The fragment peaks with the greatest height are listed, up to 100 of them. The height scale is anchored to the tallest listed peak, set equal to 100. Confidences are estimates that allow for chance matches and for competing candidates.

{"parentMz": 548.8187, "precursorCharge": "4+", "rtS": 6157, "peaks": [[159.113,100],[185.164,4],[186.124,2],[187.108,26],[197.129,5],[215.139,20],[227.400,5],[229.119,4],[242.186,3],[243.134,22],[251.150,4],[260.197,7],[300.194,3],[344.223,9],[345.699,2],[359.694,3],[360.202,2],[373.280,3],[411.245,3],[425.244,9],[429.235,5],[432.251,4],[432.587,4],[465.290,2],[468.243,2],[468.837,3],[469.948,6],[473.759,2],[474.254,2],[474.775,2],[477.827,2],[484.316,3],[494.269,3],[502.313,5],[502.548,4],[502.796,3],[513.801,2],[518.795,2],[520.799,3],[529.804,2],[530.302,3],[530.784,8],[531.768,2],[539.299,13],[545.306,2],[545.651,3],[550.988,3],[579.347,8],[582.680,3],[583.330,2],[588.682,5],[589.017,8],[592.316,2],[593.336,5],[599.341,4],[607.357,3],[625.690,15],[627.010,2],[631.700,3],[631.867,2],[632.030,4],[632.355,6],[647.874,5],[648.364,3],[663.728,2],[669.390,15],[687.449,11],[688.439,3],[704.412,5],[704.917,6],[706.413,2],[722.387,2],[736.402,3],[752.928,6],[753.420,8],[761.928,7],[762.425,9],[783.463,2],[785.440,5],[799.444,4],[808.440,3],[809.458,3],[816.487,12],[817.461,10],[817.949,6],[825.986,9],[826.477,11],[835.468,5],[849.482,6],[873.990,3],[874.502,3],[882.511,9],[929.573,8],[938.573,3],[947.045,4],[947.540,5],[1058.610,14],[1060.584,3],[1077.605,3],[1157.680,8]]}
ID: SVLEIKDLHVEIEGKEILK (confidence 0.50) or SVIEIKDLHVEIEGKEILK (confidence 0.50)
Ion assignments, assuming the first: 159.11 is a2, 187.11 is b2, 243.13 is internal-LE, 215.14 is internal-LE-CO, 669.39 is y17^3, 1058.61 is y9, 816.49 is y7, 687.45 is y6, 817.46 is y14-NH3^2, 762.43 is y13^2+i, 882.51 is y15^2, 825.99 is y14^2, 344.22 is y6^2, 589.02 is y15^3+i, 753.42 is b13^2, 1157.68 is y10, 579.35 is y10^2, 929.57 is y8, 260.20 is y2, 761.93 is y13^2, 469.95 is y12^3, 632.36 is b11^2, 704.92 is y12^2+i, 752.93 is y13-H2O^2, 588.68 is y15^3, 647.87 is y11^2, 429.24 is b4, 947.54 is y16^2+i, 785.44 is b7, 704.41 is y12^2, 632.03 is y16^3+i, 229.12 is internal-DL, 432.59 is y11^3+i, 251.15 is internal-LH, 432.25 is y11^3, 799.44 is y7-NH3, 947.05 is y16^2, 520.80 is y9-H2O^2, 631.70 is y16^3, 300.19 is b3, 550.99 is y14^3, 373.28 is y3, 484.32 is y4-H2O, 873.99 is y15-NH3^2, 242.19 is y2-H2O, 186.12 is internal-GK, 465.29 is y8^2, 529.80 is y9^2

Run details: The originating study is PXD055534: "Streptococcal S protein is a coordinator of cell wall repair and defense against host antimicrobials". The sample was sourced from Streptococcus pneumoniae D39. The study examines how the conserved streptococcal S protein (Ess) coordinates cell wall repair and modification in Streptococcus pneumoniae. Proteins interacting with the S protein were identified by GFP-Trap pull-down of a GFP-Ess fusion strain compared with a strain expressing GFP alone as a negative control, followed by LC-MS/MS. Recorded for this sample: strain: D39; material: cell lysate; medium: C+Y medium; time: exponential phase (OD600 0.2); extract: GFP-Trap pull-down. Proteins were subjected to digestion with trypsin. Acquisition was done on Orbitrap Exploris 480.